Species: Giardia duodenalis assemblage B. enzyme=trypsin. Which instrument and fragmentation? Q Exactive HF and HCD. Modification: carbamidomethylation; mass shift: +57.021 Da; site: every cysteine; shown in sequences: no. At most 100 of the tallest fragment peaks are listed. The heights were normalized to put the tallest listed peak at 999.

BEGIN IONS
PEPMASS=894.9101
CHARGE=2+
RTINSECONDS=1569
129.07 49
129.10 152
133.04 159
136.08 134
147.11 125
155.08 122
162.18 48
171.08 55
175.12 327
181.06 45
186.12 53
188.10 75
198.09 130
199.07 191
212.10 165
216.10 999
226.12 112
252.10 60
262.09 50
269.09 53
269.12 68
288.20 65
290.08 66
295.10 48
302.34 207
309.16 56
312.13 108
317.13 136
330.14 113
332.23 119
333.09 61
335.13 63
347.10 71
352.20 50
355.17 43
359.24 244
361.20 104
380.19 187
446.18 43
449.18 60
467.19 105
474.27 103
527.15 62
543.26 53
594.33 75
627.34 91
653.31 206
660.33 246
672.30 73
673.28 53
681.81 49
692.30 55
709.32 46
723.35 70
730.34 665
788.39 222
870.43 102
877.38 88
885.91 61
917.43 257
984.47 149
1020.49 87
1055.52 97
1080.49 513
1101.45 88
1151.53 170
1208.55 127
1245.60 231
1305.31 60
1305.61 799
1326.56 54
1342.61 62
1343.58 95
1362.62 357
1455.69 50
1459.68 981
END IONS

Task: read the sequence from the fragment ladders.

Charge 2+ and m/z 894.9101 put the neutral mass of the precursor at 1787.806 Da.

y ladder (C-terminus first), start = water + proton (19.018):
y1 175.12: +156.10 = R
y2 288.20: +113.08 = L/I
y3 359.24: +71.04 = A
y4 474.27: +115.03 = D
y(n) 660.33: +186.06 = possibly W, or A + D, or E + G
y(n) 788.39: +128.06 = Q
y(n) 917.43: +129.04 = E
y(n) 1080.49: +163.06 = Y
y(n) 1151.53: +71.04 = A
y(n) 1208.55: +57.02 = G
y(n) 1305.61: +97.06 = P
y(n) 1362.62: +57.01 = G
y(n) 1459.68: +97.06 = P
MH+ exceeds the last y ion by 329.13, corresponding to a gap that this step does not resolve

Reading from the N-terminal end, the b series starts at a proton (1.007):
b2 216.10: +215.09 = possibly N + T, or Q + S
b3 330.14: +114.04 = N
b(n) 709.32: +379.18 = a gap that this step does not resolve

From these steps alone: {215.09}NPGPGAYEQ{186.06}DALR. I and L are not distinguished.

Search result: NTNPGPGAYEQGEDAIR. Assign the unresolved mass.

The gap of 215.09 is NT, calculated 215.091.
The gap of 186.06 is GE, calculated 186.064.
Peptide mass: 1787.807 Da (calculated).

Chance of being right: 99%
Assignments: 175.12: y1 | 288.20: y2 | 359.24: y3 | 474.27: y4 | 660.33: y6 | 788.39: y7 | 917.43: y8 | 1080.49: y9 | 1151.53: y10 | 1208.55: y11 | 1305.61: y12 | 653.31: y12++ | 1362.62: y13 | 681.81: y13++ | 1459.68: y14 | 730.34: y14++ | 216.10: b2 | 330.14: b3 | 709.32: b8 | 198.09: b2-H2O | 199.07: b2-NH3 | 312.13: b3-H2O | 467.19: b5-NH3 | 692.30: b8-NH3 | 188.10: a2 | 885.91: prec-H2O++ | 129.07: internal-GA | 155.08: internal-PG | 212.10: internal-NP | 226.12: internal-PGA | 269.12: internal-NPG | 309.16: internal-PGPG | 380.19: internal-PGPGA | 136.08: Imm-Y